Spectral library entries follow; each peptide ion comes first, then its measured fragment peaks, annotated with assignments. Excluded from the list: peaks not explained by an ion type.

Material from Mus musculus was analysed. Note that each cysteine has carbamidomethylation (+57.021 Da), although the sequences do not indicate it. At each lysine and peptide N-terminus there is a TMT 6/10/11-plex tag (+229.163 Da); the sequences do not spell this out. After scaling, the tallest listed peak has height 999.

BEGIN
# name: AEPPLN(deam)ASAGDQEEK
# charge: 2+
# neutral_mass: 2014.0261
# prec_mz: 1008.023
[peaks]
183.150 = 76 internal PL-CO
195.113 = 28 internal PP
211.145 = 31 internal PL
230.171 = 999 tag ion
244.093 = 18 internal DQ
273.213 = 361 a1
301.208 = 539 b1
308.198 = 43 internal PPL
326.172 = 178 internal PLN(deam)
376.277 = 253 y1
397.209 = 40 internal PLN(deam)A
402.256 = 484 a2
423.225 = 207 internal PPLN(deam)
430.251 = 649 b2
487.309 = 32 y2-H2O
494.262 = 46 internal PPLN(deam)A
505.320 = 172 y2
527.304 = 135 b3
581.294 = 31 internal PPLN(deam)AS
616.352 = 24 y3-H2O
634.362 = 83 y3
709.447 = 29 a5
737.442 = 29 b5
744.411 = 43 y4-H2O
745.395 = 92 y4-NH3
762.422 = 193 y4
793.400 = 15 y13++
793.902 = 19 y13++ 13C
852.469 = 101 b6
877.449 = 40 y5
923.506 = 23 b7
934.472 = 107 y6
1005.509 = 80 y7
1010.537 = 21 b8
1074.529 = 15 y8-H2O
1092.540 = 82 y8
1163.578 = 111 y9
1253.626 = 20 b11
1278.604 = 48 y10
1391.688 = 23 y11
1488.742 = 46 y12
1585.794 = 45 y13
END
How sure: very strong, 99%